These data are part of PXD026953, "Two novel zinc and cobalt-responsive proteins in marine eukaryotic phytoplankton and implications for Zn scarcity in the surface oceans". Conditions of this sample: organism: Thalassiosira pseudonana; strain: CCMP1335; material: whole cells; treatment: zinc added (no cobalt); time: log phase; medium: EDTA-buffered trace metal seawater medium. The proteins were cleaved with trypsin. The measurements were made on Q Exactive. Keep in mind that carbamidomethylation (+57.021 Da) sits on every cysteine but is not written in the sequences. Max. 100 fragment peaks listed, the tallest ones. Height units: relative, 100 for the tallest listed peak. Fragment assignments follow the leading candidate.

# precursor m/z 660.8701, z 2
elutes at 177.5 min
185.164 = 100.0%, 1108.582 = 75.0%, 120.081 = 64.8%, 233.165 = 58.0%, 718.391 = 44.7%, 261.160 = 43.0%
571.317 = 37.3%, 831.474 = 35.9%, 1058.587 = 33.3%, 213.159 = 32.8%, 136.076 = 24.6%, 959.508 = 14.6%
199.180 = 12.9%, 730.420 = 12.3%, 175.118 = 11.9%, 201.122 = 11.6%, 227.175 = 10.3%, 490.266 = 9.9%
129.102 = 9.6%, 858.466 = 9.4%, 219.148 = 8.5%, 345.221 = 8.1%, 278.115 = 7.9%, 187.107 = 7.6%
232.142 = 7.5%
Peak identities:
* 120.081 = imm. F
* 136.076 = imm. Y
* 175.118 = y1
* 185.164 = a2
* 213.159 = b2
* 232.142 = y2
* 233.165 = int. LF-CO
* 261.160 = int. LF
* 278.115 = int. GGY
* 345.221 = y3
* 490.266 = b5
* 571.317 = y5
* 718.391 = y6
* 831.474 = y7
* 1108.582 = y10
Best candidate: LVGGYLFPEIGR
P(correct): 99%
PTMs: none | Share of listed intensity explained: 81% | Bond coverage: 7 of 11 | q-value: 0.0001 | Neutral mass: 1319.726 Da | Residues whose order the peaks leave open: L1-V2, G3-Y5, P8-E9